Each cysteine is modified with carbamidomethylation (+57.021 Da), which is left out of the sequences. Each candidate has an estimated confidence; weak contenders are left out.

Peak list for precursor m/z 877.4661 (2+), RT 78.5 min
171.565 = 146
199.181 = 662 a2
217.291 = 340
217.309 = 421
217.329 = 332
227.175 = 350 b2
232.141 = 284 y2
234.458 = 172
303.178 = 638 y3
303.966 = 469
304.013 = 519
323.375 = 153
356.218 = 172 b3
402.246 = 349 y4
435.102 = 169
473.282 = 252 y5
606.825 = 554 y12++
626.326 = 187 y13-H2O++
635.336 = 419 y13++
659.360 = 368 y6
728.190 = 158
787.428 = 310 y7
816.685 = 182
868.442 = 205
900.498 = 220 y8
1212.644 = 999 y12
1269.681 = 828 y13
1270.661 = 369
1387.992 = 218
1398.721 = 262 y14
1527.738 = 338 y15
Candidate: IIEEGPGGTLQWAVAGR
Posterior probability: 0.99
Alternative assignments: n/a
Modifications: none
Theoretical neutral mass: 1752.9159 Da
Mass error: +1.0 ppm
Bond coverage: 11 of 16
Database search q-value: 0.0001
Protein match: Saccharopine dehydrogenase-like oxidoreductase (sccpdhb, Q5XJV1)
Organism: Danio rerio
Precursor neutral mass: 1752.918 Da

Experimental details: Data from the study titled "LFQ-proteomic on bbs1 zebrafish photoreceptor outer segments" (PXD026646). Sample organism: Danio rerio. Study of the role of Bbs1/BBSome in zebrafish photoreceptor outer segment protein composition. Outer segments were mechanically isolated and sucrose-gradient enriched from adult (5 month) zygotic bbs1 mutants and wild-type sibling controls (4 pooled samples each) and analysed by label-free quantitative proteomics. Experimental condition: material: photoreceptor outer segments (retina); genotype: bbs1 knockout; time: adult, 5 months; extract: sucrose gradient enriched outer segments. The proteins were cleaved with trypsin. Instrument: Q Exactive HF; fragmentation: HCD.